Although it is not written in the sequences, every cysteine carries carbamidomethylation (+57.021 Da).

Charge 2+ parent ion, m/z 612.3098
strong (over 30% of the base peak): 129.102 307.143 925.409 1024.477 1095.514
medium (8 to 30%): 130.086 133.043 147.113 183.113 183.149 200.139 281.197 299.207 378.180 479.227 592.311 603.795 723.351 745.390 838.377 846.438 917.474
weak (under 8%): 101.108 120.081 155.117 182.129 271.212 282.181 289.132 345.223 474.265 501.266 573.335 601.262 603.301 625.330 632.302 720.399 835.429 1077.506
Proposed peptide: KAVSDMLTACK
Match confidence: 0.99
Molecular formula: C50H90N14O17S2; Explained intensity: 91%; Cleavages seen: 10 of 10; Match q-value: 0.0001; From protein: Talin-2 (TLN2, Q9Y4G6); Location: 2211-2221
Fragment annotation: 101.108 a1; 129.102 y1-H2O; 130.086 y1-NH3; 133.043 immonium C(cam); 147.113 y1; 182.129 b2-H2O; 183.113 b2-NH3; 200.139 b2; 271.212 a3; 281.197 b3-H2O; 282.181 b3-NH3; 289.132 y2-H2O; 299.207 b3; 307.143 y2; 378.180 y3; 479.227 y4; 501.266 b5; 592.311 y5; 603.301 precursor-H2O²⁺; 603.795 precursor-NH3²⁺; 632.302 b6; 723.351 y6; 745.390 b7; 838.377 y7; 846.438 b8; 917.474 b9; 925.409 y8; 1024.477 y9; 1077.506 b10; 1095.514 y10

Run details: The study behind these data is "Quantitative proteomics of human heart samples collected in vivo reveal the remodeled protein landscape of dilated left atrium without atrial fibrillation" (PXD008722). This one is from Homo sapiens. Recorded for this sample: material: right atrium biopsy; clinical group: mitral valve regurgitation; fraction: 2. The peptides result from digestion with trypsin. Instrument: Q Exactive (fragmentation by HCD).